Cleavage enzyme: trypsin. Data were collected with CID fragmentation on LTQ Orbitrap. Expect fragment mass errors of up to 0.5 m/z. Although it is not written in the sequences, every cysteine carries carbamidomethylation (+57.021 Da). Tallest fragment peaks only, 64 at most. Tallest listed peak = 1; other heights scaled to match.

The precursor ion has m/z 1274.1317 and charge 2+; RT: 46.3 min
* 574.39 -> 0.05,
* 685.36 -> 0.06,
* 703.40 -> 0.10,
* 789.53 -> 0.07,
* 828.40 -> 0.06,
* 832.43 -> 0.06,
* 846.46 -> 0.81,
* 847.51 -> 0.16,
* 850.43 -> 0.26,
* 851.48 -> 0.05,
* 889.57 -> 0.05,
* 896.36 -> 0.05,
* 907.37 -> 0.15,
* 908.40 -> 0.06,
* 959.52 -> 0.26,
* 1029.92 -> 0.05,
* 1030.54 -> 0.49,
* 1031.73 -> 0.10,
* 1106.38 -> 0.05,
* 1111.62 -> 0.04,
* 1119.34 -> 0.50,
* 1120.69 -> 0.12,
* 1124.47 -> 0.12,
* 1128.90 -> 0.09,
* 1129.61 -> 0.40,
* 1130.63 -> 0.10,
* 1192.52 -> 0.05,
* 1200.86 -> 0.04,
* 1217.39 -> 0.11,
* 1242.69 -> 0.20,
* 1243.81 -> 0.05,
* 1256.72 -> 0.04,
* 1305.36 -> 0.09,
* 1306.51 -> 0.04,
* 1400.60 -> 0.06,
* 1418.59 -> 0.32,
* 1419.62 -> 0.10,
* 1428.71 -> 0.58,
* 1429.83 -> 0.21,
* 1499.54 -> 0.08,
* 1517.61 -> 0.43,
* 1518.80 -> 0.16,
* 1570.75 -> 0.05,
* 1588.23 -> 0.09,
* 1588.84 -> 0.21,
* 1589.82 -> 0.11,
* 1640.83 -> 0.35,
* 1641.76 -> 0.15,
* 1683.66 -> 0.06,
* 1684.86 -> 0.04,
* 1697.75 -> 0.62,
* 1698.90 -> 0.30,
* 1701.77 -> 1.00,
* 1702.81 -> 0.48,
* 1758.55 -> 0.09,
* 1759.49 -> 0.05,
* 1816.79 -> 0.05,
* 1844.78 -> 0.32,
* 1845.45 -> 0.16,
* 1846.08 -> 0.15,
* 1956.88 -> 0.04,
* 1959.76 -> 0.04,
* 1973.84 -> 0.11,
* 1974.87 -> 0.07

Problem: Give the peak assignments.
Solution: y9 at 789.53, y10 at 846.46, y11 at 959.52, y12 at 1030.54, y13 at 1129.61, y14 at 1242.69, y15 at 1428.71, y17 at 1640.83, y18 at 1697.75, y19 at 1844.78, y20 at 1973.84, y24++ at 1217.39, b6 at 574.39, b7 at 703.40, b8 at 850.43, b9 at 907.37, b11 at 1119.34, b12 at 1305.36, b13 at 1418.59, b14 at 1517.61, b15 at 1588.84, b16 at 1701.77, b20 at 1959.76, y10-H2O at 828.40, y13-H2O at 1111.62, y20-NH3 at 1956.88, b7-H2O at 685.36, b8-H2O at 832.43, b13-H2O at 1400.60, b14-H2O at 1499.54, b15-H2O at 1570.75, b16-H2O at 1683.66, y10 isotope at 847.51, b8 isotope at 851.48, b9 isotope at 908.40, y12 isotope at 1031.73, y13 isotope at 1130.63, y14 isotope at 1243.81, b12 isotope at 1306.51, b13 isotope at 1419.62, y15 isotope at 1429.83, b14 isotope at 1518.80, b15 isotope at 1589.82, y17 isotope at 1641.76, y18 isotope at 1698.90, b16 isotope at 1702.81, y20 isotope at 1974.87

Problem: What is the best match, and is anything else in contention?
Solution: GGKEMAEFGPDWIVAIGGGSALDAAK (confidence 0.99)

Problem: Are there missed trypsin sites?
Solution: The peptide has 1, after K3.

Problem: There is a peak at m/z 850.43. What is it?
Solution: m/z 850.43 is labelled b8, which refers to the first 8 residues (GGKEMAEF), charge 1+.

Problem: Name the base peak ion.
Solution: That peak, m/z 1701.77, is b16: the first 16 residues (GGKEMAEFGPDWIVAI), charge 1+.

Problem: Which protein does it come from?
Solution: Iron-containing alcohol dehydrogenase (FXB42_01820, A0A5D0WWM4, Acetobacterium wieringae), residues 77 to 102.